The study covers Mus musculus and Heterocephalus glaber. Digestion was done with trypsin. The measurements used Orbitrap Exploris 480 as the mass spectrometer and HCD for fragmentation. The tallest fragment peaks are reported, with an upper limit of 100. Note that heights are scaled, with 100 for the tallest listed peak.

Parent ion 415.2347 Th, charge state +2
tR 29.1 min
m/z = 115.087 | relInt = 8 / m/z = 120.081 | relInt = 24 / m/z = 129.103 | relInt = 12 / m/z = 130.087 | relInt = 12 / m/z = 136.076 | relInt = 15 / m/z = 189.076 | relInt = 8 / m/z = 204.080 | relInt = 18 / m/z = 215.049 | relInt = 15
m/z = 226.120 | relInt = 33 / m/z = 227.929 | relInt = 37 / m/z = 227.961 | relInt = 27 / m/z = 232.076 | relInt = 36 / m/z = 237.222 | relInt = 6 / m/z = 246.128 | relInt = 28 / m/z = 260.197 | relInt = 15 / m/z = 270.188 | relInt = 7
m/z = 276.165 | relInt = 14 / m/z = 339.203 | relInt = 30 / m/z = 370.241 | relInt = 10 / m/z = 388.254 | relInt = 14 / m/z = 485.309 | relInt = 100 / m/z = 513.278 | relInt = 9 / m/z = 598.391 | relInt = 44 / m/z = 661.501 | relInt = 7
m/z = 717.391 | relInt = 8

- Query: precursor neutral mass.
  828.455 Da, which is the difference m/z − 1.00728 multiplied by 2.

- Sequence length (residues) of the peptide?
  Its length is 7 residues.

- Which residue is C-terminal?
  Lysine, i.e. K.

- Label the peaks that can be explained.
  260.197 (y2 +IK); 388.254 (y3 +Q); 485.309 (y4 +P); 598.391 (y5 +L); 232.076 (b2 +AC[+57.0215]); 129.103 (y1-H2O); 130.087 (y1-NH3); 370.241 (y3-H2O); 204.080 (a2); 226.120 (internal PQ); 339.203 (internal LPQ)

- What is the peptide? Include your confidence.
  AC[+57.0215]LPQIK (fairly confident)

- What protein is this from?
  Copine-3 (CPNE3, A0A0N8ESJ3, Heterocephalus glaber), residues 384 to 390; the same sequence is also encoded elsewhere (other genes: 1).

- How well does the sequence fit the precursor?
  By calculation the m/z is 415.2337, which means an error of +2.5 ppm.

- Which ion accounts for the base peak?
  The peak at m/z 485.309 comes from y4, that is, the last 4 residues (PQIK), charge 1+.